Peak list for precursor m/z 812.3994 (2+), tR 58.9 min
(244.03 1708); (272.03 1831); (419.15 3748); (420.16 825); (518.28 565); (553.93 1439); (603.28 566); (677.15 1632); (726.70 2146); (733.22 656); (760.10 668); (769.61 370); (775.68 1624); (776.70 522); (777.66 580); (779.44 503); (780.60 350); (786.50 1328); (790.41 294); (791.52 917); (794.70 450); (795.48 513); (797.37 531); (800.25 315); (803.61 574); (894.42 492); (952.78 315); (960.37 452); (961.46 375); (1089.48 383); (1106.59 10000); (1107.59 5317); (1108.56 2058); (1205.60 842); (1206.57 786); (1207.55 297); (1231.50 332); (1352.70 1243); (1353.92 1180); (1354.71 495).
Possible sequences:
1. [Carbamidomethyl]-DVFVPDDKEEFVK (more likely than not)
2. D[Carbamidomethyl]VFVPDDKEEFVK (less likely)
Protein match: Myosin-7 (Myh7, Q91Z83); Position in protein: 36-48; Organism: Mus musculus; Precursor neutral mass: 1622.784 Da
Ions assigned under the best match:
244.03 → a2
272.03 → b2
419.15 → b3
420.16 → b3 iso1
518.28 → b4
553.93 → y9++
603.28 → y10++
677.15 → y11++
726.70 → y12++
779.44 → y6
803.61 → precursor-H2O++
894.42 → y7
1089.48 → y9-NH3
1106.59 → y9
1107.59 → y9 iso1
1205.60 → y10
1206.57 → y10 iso1
1231.50 → b10
1352.70 → y11

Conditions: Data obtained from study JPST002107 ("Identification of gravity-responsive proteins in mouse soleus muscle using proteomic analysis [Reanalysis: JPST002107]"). Derived from Mus musculus. Protein cleavage by trypsin. The instrument was LTQ Orbitrap Elite, and the fragmentation method was CID. Fragments were measured at unit resolution, so match them within 0.5 m/z.